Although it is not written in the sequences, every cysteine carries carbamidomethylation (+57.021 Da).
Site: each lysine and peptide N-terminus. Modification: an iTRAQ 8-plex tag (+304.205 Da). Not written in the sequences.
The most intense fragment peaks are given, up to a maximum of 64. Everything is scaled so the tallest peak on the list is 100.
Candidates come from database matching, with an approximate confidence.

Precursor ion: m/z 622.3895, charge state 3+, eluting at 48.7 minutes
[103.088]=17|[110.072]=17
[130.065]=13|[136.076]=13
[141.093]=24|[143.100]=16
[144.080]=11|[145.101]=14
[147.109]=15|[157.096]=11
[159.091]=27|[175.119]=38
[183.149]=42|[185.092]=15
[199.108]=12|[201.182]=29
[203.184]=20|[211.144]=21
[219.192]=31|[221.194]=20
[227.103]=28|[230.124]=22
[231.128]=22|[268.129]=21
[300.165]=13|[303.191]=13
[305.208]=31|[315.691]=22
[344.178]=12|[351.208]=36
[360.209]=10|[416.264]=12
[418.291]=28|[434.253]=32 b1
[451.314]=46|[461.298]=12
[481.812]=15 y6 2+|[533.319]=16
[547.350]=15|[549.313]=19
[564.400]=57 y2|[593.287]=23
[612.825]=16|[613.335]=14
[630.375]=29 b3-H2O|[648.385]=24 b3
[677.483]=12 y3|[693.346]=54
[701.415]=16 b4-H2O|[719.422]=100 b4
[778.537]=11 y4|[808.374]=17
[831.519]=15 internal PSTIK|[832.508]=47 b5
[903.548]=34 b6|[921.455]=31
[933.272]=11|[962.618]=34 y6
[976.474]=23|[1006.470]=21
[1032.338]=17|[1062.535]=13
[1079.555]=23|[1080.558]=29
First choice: EITALAPSTIKI, 50%; else EITALAPSTLKI, 50%
Leucine and isoleucine cannot be told apart here.
Measured neutral mass: 1864.147 Da

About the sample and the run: Sample origin: Penaeus vannamei. Recorded for this sample: material: hepatopancreas; treatment: white spot syndrome virus infection; time: 12 h post infection. Proteins were digested with trypsin. Data acquired on Q Exactive HF.